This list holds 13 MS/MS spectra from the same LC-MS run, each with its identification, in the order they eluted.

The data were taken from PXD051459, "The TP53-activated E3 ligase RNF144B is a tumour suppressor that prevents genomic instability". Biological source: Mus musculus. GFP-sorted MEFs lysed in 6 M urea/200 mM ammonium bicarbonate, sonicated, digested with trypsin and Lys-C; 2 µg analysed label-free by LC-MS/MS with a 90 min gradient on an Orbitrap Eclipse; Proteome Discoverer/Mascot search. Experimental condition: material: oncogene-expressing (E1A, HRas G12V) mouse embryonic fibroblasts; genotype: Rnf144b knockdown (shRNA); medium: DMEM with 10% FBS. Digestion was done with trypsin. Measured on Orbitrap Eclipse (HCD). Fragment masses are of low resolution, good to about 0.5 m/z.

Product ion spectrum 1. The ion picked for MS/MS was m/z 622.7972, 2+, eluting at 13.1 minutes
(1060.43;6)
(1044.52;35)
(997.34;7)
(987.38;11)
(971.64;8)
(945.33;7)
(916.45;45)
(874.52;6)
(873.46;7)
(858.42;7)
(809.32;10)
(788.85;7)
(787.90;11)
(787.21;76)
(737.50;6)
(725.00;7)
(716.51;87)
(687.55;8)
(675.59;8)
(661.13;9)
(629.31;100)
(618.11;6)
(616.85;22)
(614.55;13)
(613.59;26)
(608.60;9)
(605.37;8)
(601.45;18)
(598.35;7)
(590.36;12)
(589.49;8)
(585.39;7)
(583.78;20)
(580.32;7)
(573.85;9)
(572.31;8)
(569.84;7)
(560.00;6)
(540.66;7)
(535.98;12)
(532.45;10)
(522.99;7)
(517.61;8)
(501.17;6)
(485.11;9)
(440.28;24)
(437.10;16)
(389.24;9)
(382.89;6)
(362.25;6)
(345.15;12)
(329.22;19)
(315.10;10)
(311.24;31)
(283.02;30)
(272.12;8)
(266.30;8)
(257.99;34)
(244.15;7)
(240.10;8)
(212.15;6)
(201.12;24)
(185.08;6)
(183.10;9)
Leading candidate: EAGAEASPSGAAAR, secure
Calculated monoisotopic mass: 1243.5793 Da
Annotation: 183.10 is b2-H2O | 201.12 is b2 | 240.10 is b3-H2O | 257.99 is b3 | 311.24 is b4-H2O | 315.10 is y7^2 | 329.22 is b4 | 440.28 is b5-H2O | 501.17 is a6 | 522.99 is y12^2 | 532.45 is y6 | 598.35 is b7-H2O | 629.31 is y7 | 716.51 is y8 | 787.21 is y9 | 916.45 is y10 | 987.38 is y11 | 1044.52 is y12

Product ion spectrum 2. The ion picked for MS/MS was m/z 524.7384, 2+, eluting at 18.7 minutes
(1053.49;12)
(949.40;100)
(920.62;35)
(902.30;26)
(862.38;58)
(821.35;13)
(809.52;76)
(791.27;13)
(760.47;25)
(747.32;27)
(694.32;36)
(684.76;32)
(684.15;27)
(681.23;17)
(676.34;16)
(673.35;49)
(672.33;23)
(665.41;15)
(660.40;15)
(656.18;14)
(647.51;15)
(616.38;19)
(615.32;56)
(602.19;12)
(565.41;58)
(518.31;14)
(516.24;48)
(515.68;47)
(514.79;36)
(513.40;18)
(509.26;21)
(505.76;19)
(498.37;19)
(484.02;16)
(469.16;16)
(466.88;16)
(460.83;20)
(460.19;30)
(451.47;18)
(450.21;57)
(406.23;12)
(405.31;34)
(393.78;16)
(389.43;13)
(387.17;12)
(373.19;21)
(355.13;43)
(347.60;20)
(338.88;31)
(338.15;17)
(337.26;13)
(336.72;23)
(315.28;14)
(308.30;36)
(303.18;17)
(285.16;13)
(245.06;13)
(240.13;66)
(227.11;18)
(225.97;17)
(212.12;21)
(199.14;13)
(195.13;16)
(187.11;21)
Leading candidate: [Gln->pyro-Glu]-QQDEDFRK, secure
Calculated monoisotopic mass: 1047.4621 Da
Annotation: 212.12 is a2 | 240.13 is b2 | 285.16 is y2-H2O | 303.18 is y2 | 337.26 is b3-H2O | 338.15 is b3-NH3 | 355.13 is b3 | 405.31 is y6^2 | 450.21 is y3 | 484.02 is b4 | 515.68 is p-H2O^2 | 565.41 is y4 | 676.34 is y5-H2O | 694.32 is y5 | 809.52 is y6 | 902.30 is b7

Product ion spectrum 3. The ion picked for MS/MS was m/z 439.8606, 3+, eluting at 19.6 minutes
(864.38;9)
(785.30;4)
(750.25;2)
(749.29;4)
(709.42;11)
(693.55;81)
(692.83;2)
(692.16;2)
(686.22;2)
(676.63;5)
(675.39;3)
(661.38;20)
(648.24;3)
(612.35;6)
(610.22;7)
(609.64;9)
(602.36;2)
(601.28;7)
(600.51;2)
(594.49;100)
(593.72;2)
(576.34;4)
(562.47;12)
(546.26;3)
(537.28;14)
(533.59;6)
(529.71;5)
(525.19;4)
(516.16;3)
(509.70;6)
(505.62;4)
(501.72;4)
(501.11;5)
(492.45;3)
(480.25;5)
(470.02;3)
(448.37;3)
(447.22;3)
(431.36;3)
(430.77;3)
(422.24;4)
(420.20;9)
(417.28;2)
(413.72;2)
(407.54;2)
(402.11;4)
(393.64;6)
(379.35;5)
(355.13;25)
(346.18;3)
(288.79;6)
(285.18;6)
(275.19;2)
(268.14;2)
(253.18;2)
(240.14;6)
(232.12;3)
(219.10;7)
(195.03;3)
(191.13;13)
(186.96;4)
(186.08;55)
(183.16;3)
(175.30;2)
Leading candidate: VC[Carbamidomethyl]GHDTDIMNR, probable
Calculated monoisotopic mass: 1316.5602 Da
Annotation: 232.12 is a2 | 420.20 is y3 | 609.64 is y10^2 | 648.24 is y5 | 749.29 is y6 | 785.30 is b7 | 864.38 is y7

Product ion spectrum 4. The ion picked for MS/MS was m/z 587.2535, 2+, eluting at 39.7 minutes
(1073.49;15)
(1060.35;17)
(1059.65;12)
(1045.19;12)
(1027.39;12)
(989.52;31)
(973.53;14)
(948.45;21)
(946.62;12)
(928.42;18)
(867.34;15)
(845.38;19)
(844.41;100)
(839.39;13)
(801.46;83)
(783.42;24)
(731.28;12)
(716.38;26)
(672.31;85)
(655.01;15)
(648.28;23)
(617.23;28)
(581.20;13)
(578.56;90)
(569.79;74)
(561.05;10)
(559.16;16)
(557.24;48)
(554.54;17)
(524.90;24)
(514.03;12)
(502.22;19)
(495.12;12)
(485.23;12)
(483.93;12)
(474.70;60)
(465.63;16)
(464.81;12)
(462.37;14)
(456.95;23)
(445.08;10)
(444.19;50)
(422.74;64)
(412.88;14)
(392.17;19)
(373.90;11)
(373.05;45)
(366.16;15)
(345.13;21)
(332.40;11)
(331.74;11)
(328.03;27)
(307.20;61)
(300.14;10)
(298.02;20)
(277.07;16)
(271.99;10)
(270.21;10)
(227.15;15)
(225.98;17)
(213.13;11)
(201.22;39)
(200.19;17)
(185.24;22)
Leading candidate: [Gln->pyro-Glu]-QNFEDLHC[Carbamidomethyl]K, secure
Calculated monoisotopic mass: 1172.4921 Da
Annotation: 225.98 is b2 | 307.20 is y2 | 345.13 is a3 | 373.05 is b3 | 373.90 is b3 M+1 | 444.19 is y3 | 445.08 is y3 M+1 | 474.70 is y7^2 | 485.23 is b4-NH3 | 502.22 is b4 | 557.24 is y4 | 578.56 is p-H2O^2 | 617.23 is b5 | 672.31 is y5 | 801.46 is y6 | 839.39 is a7 | 867.34 is b7 | 948.45 is y7 | 1027.39 is b8

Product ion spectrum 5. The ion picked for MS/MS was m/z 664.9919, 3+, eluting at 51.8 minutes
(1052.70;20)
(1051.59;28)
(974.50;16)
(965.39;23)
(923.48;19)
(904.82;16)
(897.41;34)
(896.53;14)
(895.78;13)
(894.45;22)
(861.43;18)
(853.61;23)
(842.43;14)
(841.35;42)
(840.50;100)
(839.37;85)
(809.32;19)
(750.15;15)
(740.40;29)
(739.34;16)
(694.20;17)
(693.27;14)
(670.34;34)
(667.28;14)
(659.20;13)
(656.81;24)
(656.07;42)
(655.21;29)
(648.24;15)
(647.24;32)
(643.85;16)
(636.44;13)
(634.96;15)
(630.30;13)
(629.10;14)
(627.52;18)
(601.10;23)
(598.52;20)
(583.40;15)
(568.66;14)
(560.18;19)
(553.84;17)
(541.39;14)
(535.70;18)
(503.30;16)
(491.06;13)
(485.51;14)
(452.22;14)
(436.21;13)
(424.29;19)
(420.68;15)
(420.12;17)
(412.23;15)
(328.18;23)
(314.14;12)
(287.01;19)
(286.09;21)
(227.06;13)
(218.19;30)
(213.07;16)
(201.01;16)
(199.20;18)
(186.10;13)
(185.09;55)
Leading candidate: AIEPSGVAGC[Carbamidomethyl]PDPSPVFHR, probable
Calculated monoisotopic mass: 1991.9523 Da
Annotation: 185.09 is b2 | 286.09 is a3 | 314.14 is b3 | 634.96 is y11^2 | 655.21 is y5 | 659.20 is p-H2O^3 | 670.34 is y12^2 | 839.37 is y7 | 840.50 is y16^2 | 904.82 is y17^2 | 1051.59 is y9 | 1052.70 is y9 M+1

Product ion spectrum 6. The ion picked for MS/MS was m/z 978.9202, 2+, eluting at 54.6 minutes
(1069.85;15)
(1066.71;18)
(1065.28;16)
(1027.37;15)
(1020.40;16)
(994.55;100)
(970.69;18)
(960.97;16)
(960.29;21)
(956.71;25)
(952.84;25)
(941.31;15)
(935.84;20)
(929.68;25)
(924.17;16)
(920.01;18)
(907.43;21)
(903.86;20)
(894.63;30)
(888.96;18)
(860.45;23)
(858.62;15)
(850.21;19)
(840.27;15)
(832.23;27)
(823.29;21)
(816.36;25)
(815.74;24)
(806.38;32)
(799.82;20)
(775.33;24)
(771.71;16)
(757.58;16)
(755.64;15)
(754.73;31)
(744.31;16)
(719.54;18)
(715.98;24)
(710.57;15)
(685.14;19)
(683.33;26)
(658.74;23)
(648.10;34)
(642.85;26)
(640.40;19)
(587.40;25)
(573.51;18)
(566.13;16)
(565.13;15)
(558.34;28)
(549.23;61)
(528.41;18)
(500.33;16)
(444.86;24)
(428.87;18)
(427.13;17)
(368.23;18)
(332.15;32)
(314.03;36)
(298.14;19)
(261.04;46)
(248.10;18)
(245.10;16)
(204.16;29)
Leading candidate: EDSIMEEESTSAVSEASR, secure
Calculated monoisotopic mass: 1955.8266 Da
Annotation: 245.10 is b2 | 314.03 is b3-H2O | 332.15 is b3 | 427.13 is b4-H2O | 549.23 is y5 | 558.34 is b5-H2O | 648.10 is y6 | 719.54 is y7 | 806.38 is y8 | 816.36 is b7-H2O | 907.43 is y9 | 994.55 is y10

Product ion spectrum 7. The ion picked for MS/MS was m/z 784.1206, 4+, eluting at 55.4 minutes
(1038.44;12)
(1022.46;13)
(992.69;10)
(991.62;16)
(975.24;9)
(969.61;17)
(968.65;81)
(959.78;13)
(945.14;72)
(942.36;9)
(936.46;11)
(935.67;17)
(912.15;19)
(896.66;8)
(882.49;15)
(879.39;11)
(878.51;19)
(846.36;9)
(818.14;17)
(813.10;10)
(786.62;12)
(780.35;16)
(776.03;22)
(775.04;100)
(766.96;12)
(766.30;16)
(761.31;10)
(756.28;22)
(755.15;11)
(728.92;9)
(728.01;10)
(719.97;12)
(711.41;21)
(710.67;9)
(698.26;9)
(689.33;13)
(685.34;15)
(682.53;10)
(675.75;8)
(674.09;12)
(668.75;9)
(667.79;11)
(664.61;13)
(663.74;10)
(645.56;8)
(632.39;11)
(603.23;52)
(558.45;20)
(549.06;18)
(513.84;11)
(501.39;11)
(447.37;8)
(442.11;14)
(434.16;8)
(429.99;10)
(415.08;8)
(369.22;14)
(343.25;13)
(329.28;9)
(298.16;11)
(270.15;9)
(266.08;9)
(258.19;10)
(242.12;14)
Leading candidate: STAPEATVEC[Carbamidomethyl]AQPPAPAPATAPATATAPEDDK, probable
Calculated monoisotopic mass: 3132.4557 Da
Annotation: 242.12 is b3-H2O | 603.23 is y5 | 775.04 is y7 | 776.03 is y7 M+1 | 846.36 is y8 | 896.66 is y19^2 | 945.14 is y20^2

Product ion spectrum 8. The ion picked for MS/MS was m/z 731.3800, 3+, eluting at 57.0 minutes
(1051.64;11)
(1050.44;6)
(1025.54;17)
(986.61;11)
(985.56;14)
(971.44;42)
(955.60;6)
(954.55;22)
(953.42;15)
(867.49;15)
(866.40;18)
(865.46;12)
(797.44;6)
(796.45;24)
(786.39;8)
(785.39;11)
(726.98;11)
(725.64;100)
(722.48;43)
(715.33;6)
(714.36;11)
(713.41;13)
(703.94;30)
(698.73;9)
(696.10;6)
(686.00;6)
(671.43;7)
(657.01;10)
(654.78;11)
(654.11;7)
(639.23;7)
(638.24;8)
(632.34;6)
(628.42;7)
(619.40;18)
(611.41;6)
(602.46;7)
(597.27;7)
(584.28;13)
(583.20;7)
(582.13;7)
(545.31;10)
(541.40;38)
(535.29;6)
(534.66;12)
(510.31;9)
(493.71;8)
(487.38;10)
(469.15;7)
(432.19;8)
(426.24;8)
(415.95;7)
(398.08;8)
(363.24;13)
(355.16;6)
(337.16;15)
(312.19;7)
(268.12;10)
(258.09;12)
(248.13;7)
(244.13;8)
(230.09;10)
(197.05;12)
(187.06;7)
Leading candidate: DAAGTAQVDAAPVASAAPSPPVTK, secure
Calculated monoisotopic mass: 2191.1121 Da
Annotation: 187.06 is b2 | 230.09 is a3 | 248.13 is y2 | 258.09 is b3 | 363.24 is y7^2 | 398.08 is b5-H2O | 426.24 is y4-H2O | 469.15 is b6-H2O | 534.66 is b12^2 | 541.40 is y5 | 584.28 is b13^2 | 597.27 is b7-H2O | 602.46 is y13-H2O^2 | 628.42 is y6 | 698.73 is b16^2 | 796.45 is y8 | 797.44 is y8 M+1 | 867.49 is y9 | 953.42 is b11-H2O | 954.55 is y10 | 955.60 is y10 M+1 | 971.44 is b11 | 1025.54 is y11 | 1050.44 is b12-H2O

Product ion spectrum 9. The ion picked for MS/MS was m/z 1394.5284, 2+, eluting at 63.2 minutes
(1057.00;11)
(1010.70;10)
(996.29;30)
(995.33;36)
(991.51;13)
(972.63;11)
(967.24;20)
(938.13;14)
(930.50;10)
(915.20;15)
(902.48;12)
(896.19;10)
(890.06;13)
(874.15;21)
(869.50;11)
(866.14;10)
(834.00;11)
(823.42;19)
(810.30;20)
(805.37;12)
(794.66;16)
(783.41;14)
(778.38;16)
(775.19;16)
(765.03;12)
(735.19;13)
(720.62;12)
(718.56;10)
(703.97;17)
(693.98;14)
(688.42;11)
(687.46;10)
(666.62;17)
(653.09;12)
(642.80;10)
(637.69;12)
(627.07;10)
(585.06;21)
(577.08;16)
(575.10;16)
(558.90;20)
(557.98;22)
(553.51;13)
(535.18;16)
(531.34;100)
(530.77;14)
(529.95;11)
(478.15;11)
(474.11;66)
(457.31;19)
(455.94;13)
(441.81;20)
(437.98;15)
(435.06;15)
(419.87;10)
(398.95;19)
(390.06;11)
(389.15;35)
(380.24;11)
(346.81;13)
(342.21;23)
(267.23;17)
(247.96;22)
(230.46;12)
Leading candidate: EDDGGEDDDANC[Carbamidomethyl]NLIC[Carbamidomethyl]GDEYGPETK, probable
Calculated monoisotopic mass: 2787.0396 Da
Annotation: 247.96 is y2 | 389.15 is a4 | 398.95 is b4-H2O | 474.11 is b5 or y4 | 531.34 is y5 | 575.10 is a6 | 585.06 is b6-H2O | 823.42 is y7 | 995.33 is y9

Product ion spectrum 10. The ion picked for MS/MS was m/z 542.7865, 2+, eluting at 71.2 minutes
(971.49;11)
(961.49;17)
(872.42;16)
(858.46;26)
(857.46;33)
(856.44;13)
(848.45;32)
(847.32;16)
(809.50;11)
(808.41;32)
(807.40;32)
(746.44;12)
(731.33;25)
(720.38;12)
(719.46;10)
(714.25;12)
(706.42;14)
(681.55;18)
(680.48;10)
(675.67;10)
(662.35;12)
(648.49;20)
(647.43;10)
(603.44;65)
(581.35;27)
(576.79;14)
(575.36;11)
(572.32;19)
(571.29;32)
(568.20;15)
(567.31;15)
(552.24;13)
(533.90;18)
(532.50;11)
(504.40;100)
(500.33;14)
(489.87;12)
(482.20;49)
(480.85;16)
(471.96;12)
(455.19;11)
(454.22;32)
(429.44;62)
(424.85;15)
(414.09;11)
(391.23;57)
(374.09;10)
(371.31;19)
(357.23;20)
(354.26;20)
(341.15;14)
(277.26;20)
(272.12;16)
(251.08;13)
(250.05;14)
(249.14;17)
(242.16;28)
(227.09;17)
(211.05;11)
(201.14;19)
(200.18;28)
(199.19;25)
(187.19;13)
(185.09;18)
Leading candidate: [Gln->pyro-Glu]-QELQVLSER, probable
Calculated monoisotopic mass: 1083.5560 Da
Annotation: 354.26 is b3 | 391.23 is y3 | 482.20 is b4 | 504.40 is y4 | 533.90 is p-H2O^2 | 581.35 is b5 | 603.44 is y5 | 731.33 is y6

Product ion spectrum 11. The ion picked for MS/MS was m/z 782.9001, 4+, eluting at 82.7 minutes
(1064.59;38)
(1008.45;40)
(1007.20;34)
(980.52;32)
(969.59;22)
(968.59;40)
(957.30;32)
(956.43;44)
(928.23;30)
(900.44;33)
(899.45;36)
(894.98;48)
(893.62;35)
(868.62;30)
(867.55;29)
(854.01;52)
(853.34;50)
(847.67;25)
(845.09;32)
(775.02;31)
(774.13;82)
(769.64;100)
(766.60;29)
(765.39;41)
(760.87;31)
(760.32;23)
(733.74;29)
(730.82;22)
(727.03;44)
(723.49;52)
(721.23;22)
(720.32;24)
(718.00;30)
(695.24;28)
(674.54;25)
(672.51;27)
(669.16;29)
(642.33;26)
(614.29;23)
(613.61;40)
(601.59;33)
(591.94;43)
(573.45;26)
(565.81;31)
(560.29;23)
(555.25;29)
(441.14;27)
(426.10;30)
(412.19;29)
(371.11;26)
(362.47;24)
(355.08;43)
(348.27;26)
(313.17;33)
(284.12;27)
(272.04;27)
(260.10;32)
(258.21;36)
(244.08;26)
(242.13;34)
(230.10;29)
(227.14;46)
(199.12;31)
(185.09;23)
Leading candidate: VPMAGVGGTEGPEQLPAPC[Carbamidomethyl]PSQTGSPPVGLIK, probable
Calculated monoisotopic mass: 3127.5682 Da
Annotation: 242.13 is y2-H2O | 260.10 is y2 | 362.47 is y7^2 | 555.25 is b6 | 669.16 is b8 | 723.49 is y7 | 760.87 is b16^2 | 769.64 is y15^2 | 845.09 is b18^2 | 853.34 is y17^2 | 867.55 is y9 | 899.45 is b10 | 956.43 is b11 | 957.30 is b11 M+1 | 968.59 is y10 | 969.59 is y10 M+1

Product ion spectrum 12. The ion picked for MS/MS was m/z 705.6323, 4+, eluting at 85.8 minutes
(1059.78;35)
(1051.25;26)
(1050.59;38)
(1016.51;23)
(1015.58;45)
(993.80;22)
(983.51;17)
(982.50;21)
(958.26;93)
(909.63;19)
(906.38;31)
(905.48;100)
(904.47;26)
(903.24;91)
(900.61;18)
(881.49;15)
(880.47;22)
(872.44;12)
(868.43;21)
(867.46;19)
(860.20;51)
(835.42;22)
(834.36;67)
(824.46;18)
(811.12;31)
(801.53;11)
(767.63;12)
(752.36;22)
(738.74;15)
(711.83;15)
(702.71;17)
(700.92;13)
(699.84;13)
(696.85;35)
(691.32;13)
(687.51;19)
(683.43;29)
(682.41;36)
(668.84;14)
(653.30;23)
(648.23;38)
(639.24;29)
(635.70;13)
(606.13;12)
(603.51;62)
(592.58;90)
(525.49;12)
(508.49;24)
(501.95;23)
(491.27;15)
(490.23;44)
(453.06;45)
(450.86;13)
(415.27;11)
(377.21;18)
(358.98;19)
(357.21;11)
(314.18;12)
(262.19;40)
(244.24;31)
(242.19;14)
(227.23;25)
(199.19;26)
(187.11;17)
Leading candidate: RYQAEADAPVALVVHIAPESVLIDSR, secure
Calculated monoisotopic mass: 2818.4977 Da
Annotation: 262.19 is y2 | 377.21 is y3 | 490.23 is y4 | 491.27 is y4 M+1 | 501.95 is b9^2 | 508.49 is y9^2 | 603.51 is y5 | 648.23 is b5 | 811.12 is b15^2 | 824.46 is y15^2 | 834.36 is b7 | 835.42 is b7 M+1 | 860.20 is y16^2 | 867.46 is b16^2 | 903.24 is b17^2 | 905.48 is b8 | 906.38 is b8 M+1 | 909.63 is y17^2 | 958.26 is y18^2 | 993.80 is y19^2 | 1015.58 is y9 | 1016.51 is y9 M+1 | 1050.59 is b20-H2O^2 or y20^2 | 1059.78 is b20^2

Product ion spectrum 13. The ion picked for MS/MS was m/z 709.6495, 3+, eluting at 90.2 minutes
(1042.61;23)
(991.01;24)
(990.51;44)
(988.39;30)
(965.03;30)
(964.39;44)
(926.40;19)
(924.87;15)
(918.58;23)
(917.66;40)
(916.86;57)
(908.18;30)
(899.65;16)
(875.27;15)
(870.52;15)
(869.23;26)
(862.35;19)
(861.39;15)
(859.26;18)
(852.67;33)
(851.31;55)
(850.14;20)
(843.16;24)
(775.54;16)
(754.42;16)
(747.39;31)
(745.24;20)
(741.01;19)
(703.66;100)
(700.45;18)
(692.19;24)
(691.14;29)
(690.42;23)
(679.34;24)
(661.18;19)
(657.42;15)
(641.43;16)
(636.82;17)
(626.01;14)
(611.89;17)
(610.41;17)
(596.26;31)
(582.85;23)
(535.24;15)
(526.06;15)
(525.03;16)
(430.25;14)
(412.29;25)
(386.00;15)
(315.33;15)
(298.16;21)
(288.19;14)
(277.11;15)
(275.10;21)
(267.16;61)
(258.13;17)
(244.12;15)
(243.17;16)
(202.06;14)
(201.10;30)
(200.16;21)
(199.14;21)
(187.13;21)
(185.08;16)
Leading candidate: FFDDLHC[Carbamidomethyl]IDIGDMSWQK, secure
Calculated monoisotopic mass: 2125.9237 Da
Annotation: 258.13 is y2-NH3 | 267.16 is a2 | 275.10 is y2 | 277.11 is b2-H2O | 525.03 is b4 or b8^2 | 679.34 is y5 | 703.66 is p-H2O^3 | 745.24 is y12^2 | 851.31 is y7 | 859.26 is y14^2 | 916.86 is y15^2 | 964.39 is y8 | 990.51 is y16^2